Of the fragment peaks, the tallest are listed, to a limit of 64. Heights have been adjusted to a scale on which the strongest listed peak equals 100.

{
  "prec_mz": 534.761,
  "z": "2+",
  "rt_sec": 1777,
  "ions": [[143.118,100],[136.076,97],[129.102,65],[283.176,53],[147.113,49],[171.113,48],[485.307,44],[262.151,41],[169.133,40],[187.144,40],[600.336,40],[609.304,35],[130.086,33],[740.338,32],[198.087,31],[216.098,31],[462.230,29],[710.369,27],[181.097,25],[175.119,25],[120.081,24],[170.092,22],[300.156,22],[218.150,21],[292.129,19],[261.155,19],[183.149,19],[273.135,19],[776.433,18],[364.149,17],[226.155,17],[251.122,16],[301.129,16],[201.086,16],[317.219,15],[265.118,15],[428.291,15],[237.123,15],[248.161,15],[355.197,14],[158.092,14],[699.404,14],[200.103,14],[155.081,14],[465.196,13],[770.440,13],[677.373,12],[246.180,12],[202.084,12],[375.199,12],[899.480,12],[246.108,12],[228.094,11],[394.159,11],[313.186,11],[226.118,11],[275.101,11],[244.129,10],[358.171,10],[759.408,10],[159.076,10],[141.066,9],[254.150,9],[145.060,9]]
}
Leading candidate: GGTIMFSNNK
Reliability: confident, 98%
Lower-ranked matches: n/a
PTMs: none | Share of listed intensity explained: 25% | Cleavages seen: 7 of 9 | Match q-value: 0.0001 | Protein match: Ribosomal RNA large subunit methyltransferase K/L (rlmL, B4EVC6) | Location: 648-657 | Species: Proteus mirabilis | Neutral mass: 1067.507 Da | Order not fixed by the main ion series: G1-T3
Peak identities:
ion	m/z
F immonium	120.081
y1-H2O	129.102
y1-NH3	130.086
y1	147.113
b3-H2O	198.087
b3	216.098
y2-NH3	244.129
y2	261.155
y3-NH3	358.171
y3	375.199
y4	462.230
y5	609.304
y6	740.338

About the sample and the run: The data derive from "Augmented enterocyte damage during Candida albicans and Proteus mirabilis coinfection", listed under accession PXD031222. The study covers Candida albicans and Proteus mirabilis HI4320. Experimental condition: strain: HI4320; medium: KBM cell culture medium; treatment: none (unconditioned medium); time: 5 h. Enzyme: trypsin. MS/MS acquired on Q Exactive HF.